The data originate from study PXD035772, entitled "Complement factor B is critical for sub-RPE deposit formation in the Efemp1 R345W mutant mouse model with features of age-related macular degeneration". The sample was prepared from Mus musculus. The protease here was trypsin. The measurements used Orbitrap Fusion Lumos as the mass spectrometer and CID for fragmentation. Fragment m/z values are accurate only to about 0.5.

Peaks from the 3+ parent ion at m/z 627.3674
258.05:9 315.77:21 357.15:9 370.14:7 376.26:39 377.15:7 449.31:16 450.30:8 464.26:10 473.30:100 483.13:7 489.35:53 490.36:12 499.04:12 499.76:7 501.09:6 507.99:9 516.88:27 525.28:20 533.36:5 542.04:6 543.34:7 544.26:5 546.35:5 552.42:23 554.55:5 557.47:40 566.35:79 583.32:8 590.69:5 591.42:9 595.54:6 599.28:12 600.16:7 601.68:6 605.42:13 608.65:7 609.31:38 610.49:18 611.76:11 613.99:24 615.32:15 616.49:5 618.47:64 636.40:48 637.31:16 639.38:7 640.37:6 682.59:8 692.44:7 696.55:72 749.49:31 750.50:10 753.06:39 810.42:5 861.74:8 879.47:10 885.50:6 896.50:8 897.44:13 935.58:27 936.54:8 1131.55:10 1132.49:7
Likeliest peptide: (+229.16)-REDSLDSVLFLK(+229.16) [0.99]
Modifications: a TMT 6/10/11-plex tag on the N-terminus and a TMT 6/10/11-plex tag on K12 | Monoisotopic mass: 1879.0821 Da | Precursor error: -0.9 ppm | Share of listed intensity explained: 66% | Cleavages seen: 7 of 11 | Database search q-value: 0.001
Annotation: 258.05 [b2²⁺]; 315.77 [b3²⁺]; 376.26 [y1]; 377.15 [y1 isotope]; 464.26 [b6-H2O²⁺]; 473.30 [b6²⁺]; 489.35 [y2]; 490.36 [y2 isotope]; 516.88 [b7²⁺ or y7-H2O²⁺]; 557.47 [b8-H2O²⁺]; 566.35 [b8²⁺]; 613.99 [b9-H2O²⁺]; 618.47 [y3-H2O]; 636.40 [y3]; 637.31 [y3 isotope]; 696.55 [b10²⁺]; 749.49 [y4]; 750.50 [y4 isotope]; 753.06 [b11²⁺]; 935.58 [y6]; 936.54 [y6 isotope]; 1131.55 [b8]; 1132.49 [b8 isotope]